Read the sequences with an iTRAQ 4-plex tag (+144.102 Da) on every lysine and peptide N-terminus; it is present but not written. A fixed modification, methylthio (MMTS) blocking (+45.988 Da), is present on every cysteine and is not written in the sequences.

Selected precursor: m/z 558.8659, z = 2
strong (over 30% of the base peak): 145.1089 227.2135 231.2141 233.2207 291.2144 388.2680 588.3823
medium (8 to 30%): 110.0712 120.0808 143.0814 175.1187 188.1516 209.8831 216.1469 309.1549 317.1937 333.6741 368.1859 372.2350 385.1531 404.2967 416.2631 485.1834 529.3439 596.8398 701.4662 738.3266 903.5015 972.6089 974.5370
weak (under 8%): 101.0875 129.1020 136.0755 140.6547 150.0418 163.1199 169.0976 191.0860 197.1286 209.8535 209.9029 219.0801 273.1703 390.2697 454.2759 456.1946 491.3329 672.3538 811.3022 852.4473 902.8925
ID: ATVLPSLK (confident, 99%)
Modifications: only the fixed ones; Formula: C46[13C]6H93N11[15N]2O13; Cleavages seen: 7 of 7; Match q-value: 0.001; Order taken from the database: none
Fragment annotation: y4 588.3823; a3 388.2680; y1 291.2144; intact tag 145.1089; b3 416.2631; b4 529.3439; y5 701.4662; b2 317.1937; y2 404.2967; b1 216.1469; a1 188.1516; y3 491.3329

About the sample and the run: The study covers Triticum aestivum and Triticum turgidum subsp. durum. Experimental condition: material: wholemeal flour (grain); extract: total extractable protein (50% 1-propanol, Tris-HCl, DTT), tryptic peptides; itraq mix: control cultivar (114, 116) and ATI-silenced line (115, 117). The digestion used trypsin. Measurements were performed with Q Exactive HF as the instrument.